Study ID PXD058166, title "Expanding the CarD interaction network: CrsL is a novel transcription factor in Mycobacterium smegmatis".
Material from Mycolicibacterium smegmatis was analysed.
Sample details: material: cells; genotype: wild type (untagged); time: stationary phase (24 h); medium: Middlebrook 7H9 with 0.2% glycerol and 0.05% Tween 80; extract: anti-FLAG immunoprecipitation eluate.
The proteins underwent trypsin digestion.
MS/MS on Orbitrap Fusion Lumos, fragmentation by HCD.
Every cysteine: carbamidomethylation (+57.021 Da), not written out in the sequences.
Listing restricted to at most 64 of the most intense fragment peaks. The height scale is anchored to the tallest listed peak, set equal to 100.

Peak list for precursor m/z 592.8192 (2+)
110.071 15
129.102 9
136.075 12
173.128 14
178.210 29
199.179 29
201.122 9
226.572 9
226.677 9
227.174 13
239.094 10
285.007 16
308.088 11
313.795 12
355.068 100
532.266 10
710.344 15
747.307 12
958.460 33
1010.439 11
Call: LITFTTGFER, low
Annotated peaks:
199.179: a2
227.174: b2
710.344: y6
958.460: y8